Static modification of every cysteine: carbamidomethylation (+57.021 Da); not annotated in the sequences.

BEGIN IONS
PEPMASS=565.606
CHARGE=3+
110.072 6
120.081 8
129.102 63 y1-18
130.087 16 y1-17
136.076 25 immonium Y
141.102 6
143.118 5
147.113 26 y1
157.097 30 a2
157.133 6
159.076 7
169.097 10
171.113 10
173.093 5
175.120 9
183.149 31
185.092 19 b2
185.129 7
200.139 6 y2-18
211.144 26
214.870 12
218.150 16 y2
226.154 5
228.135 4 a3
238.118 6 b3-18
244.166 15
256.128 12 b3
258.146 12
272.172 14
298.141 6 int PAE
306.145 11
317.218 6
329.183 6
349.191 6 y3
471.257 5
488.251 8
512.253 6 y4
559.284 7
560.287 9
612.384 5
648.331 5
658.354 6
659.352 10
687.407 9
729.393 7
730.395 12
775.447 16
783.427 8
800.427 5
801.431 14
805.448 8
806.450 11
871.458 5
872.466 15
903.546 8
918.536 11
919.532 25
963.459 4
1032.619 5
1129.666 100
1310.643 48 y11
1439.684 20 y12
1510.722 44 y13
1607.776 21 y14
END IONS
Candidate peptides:
1. SPAEPTREESVYMAK - 0.99
Formula: C72H115N19O26S | Theoretical neutral mass: 1693.7981 Da | Explained intensity: 41% | Cleavages seen: 8 of 14 | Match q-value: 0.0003 | Source protein: GF14f protein (LOC100846146, I1IL77) | Measured neutral mass: 1693.796 Da | Stretches of unproven order: P5-V11

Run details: Sample source (organism): Brachypodium distachyon. Sample conditions: material: leaf; health: healthy; extract: co-immunoprecipitation eluate, in-gel trypsin digest. enzyme=trypsin. Mass spectrometer: Q Exactive HF. Fragment m/z values are singly charged equivalents where a charge could be assigned, and as recorded otherwise.